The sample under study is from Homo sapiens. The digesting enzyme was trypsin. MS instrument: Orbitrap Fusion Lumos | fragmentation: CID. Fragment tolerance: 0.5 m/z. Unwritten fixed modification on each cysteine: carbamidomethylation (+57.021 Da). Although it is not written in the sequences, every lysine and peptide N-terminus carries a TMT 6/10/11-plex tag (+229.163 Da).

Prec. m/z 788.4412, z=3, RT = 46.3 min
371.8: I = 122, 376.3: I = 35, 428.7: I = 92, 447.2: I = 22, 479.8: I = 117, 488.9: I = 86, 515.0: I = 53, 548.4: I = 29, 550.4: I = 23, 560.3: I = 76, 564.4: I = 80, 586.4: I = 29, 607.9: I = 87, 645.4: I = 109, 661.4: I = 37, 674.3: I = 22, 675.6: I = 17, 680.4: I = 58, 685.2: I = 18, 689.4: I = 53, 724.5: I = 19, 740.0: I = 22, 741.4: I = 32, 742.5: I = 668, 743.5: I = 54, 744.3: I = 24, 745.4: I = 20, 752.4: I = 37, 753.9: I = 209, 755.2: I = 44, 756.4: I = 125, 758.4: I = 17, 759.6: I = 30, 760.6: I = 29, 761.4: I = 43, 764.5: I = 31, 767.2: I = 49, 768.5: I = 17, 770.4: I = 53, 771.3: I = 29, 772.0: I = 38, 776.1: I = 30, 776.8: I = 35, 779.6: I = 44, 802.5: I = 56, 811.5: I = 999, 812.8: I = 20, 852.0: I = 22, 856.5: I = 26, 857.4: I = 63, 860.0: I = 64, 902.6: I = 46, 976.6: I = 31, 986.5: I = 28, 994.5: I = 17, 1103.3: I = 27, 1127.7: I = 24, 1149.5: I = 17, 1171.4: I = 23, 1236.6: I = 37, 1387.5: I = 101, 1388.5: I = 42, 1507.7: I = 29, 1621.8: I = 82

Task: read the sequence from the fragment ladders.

A precursor at m/z 788.4412 with charge 3+ means a neutral mass of 2362.302 Da.

y ladder from the C-terminus, baseline water + proton = 19.018:
y1 376.3: +357.3 = K(+229.16)
y2 447.2: +70.9 = A
y3 548.4: +101.2 = T
y4 645.4: +97.0 = P
y5 742.5: +97.1 = P
y6 857.4: +114.9 = D
y7 986.5: +129.1 = E
y8 1149.5: +163.0 = Y
y9 1236.6: +87.1 = S
y? 1507.7: +271.1 = possibly D + R
Remainder from the last y ion to MH+: 855.6 = residues not identified by this step

b fragments, read from the N-terminus, starting with one proton (1.007):
b? 741.4: +740.4 = residues not identified by this step
b? 856.5: +115.1 = D
b? 1127.7: +271.2 = possibly D + R
b? 1621.8: +494.1 = possibly H + K(+229.16)

Sequence with mass gaps: {740.4}D{271.2}SYEDPPTAK.

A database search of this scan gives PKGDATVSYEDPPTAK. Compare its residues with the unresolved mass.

[+229.1629]-PK[+229.1629]G weighs 740.495, for the gap of 740.4.
ATV weighs 271.153, for the gap of 271.2.
Its calculated mass is 2362.299 Da, and the precursor gives 2362.302.

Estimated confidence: 99%
Fragment ions: 376.3 y1+, 447.2 y2+, 548.4 y3+, 645.4 y4+, 742.5 y5+, 857.4 y6+, 986.5 y7+, 1149.5 y8+, 1236.6 y9+, 1507.7 y12+, 741.4 b3+, 856.5 b4+, 428.7 b4++, 515.0 b6++, 1127.7 b7+, 564.4 b7++, 607.9 b8++, 689.4 b9++, 753.9 b10++, 1621.8 b11+, 811.5 b11++, 860.0 b12++, 743.5 y5+ isotope